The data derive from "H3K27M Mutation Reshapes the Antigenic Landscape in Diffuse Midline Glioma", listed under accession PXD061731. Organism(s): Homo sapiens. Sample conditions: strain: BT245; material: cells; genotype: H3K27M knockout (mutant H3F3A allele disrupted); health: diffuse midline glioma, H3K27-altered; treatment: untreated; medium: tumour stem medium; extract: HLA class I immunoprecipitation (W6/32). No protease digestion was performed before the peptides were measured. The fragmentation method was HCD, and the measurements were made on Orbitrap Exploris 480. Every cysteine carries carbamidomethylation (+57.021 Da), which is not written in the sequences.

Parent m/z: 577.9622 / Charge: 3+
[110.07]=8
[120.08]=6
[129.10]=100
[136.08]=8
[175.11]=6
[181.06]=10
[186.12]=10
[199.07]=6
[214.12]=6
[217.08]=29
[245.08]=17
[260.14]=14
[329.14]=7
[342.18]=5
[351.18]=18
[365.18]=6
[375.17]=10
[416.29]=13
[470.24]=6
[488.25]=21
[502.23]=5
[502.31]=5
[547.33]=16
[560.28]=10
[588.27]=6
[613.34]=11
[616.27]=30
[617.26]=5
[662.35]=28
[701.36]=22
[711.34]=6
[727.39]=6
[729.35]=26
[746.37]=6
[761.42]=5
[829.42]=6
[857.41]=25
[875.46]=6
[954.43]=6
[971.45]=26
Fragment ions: 175.11 (y_2) | 416.29 (y_4) | 547.33 (y_5) | 662.35 (y_6) | 761.42 (y_7) | 875.46 (y_8) | 245.08 (b_2) | 502.23 (b_4) | 616.27 (b_5) | 729.35 (b_6) | 365.18 (b_6 2+) | 857.41 (b_7) | 971.45 (b_8) | 711.34 (b_6-H2O) | 954.43 (b_8-NH3) | 217.08 (a_2) | 588.27 (a_5) | 701.36 (a_6) | 829.42 (a_7) | 186.12 (NV-CO internal) | 214.12 (NV internal) | 260.14 (MK internal) | 329.14 (NVD internal) | 342.18 (QNV internal) | 375.17 (DMK internal) | 488.25 (DMKI internal)
Putative peptide: DETRNLQNVDMKIGV
Assignment confidence: 99%
Could also be: none in contention
Chemical formula: C71H122N22O26S
Theoretical neutral mass: 1730.8621 Da
Error: +1.5 ppm
Share of listed intensity explained: 63%
Cleavages seen: 10 of 14
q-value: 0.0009
From protein: CD44 antigen (CD44, P16070)
Protein positions: 728-742
Taxon: Homo sapiens
Observed mass: 1730.865 Da